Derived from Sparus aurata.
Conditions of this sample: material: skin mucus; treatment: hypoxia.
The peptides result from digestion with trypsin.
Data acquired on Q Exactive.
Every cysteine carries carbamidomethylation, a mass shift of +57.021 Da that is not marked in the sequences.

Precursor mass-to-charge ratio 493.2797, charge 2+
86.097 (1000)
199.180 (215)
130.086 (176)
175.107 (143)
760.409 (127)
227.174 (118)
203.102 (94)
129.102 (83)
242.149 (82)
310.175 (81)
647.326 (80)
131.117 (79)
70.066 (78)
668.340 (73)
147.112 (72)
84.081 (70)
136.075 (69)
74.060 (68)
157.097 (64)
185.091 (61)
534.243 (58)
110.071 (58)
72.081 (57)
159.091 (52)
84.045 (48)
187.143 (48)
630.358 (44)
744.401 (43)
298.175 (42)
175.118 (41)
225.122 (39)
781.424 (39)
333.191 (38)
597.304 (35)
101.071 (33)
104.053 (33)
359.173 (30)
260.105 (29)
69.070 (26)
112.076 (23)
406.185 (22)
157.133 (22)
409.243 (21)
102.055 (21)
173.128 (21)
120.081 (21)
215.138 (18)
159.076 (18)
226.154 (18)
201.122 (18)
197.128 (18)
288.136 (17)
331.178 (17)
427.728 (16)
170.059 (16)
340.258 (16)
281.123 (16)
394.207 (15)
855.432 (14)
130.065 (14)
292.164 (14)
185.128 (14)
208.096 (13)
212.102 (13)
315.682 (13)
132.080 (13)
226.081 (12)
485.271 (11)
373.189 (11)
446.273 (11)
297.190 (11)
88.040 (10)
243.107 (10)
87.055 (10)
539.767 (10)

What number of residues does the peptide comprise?
8 amino acid residues.

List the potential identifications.
IQNPSLWK
Assignment confidence: strong

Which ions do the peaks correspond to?
  147.112 y1
  333.191 y2
  446.273 y3
  630.358 y5
  315.682 y5++
  744.401 y6
  242.149 b2
  129.102 y1-H2O
  130.086 y1-NH3
  855.432 y7-NH3
  427.728 y7-H2O++
  225.122 b2-NH3
  157.097 internal PS-CO
  173.128 internal SL-CO
  185.091 internal PS
  201.122 internal SL
  212.102 internal NP
  243.107 internal QN
  298.175 internal PSL
  70.066 immonium P
  84.045 immonium Q-NH3
  84.081 immonium K-NH3
  86.097 immonium L/I
  87.055 immonium N
  101.071 immonium Q
  159.091 immonium W

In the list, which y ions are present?
y1, y2, y3, y5 and y6.

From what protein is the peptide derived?
Poly (ADP-ribose) polymerase family, member 12a (PARP12, A0A671YKI1), residues 554 to 561.

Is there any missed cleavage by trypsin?
There are none.

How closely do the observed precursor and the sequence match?
By calculation the m/z is 493.2769, which means an error of +5.7 ppm.